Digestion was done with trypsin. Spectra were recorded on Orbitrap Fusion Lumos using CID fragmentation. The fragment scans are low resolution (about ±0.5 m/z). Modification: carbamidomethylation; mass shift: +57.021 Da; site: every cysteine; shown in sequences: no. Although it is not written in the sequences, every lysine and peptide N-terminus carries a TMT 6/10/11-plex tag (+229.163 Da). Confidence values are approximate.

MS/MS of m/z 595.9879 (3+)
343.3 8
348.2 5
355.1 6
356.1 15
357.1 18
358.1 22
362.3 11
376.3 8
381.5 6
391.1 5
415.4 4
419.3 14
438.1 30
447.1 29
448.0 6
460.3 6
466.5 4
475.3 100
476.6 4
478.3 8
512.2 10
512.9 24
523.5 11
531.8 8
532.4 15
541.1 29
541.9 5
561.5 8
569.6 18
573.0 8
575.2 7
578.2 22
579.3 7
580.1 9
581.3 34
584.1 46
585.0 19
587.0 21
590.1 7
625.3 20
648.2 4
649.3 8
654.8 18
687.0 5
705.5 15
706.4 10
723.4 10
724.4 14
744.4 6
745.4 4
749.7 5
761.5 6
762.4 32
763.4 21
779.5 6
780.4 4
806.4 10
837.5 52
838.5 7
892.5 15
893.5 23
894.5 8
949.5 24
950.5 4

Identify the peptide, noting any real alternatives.
LPPWNPQVFSSER
Posterior probability: 99%
Not ruled out: none

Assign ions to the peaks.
{"391.1": "y3", "478.3": "y4", "724.4": "y6", "949.5": "y8", "475.3": "y8++", "343.3": "b1", "723.4": "b4", "837.5": "b5", "531.8": "b7++", "581.3": "b8++", "654.8": "b9++", "806.4": "b12++", "460.3": "y4-H2O", "705.5": "b4-H2O", "625.3": "y5 or y10++", "838.5": "b5 isotope", "950.5": "y8 isotope"}

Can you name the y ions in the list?
y3, y4, y6 and y8.

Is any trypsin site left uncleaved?
Zero missed sites.

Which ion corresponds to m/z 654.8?
mz=654.8; ion=b9++; description=the first 9 residues (LPPWNPQVF), charge 2+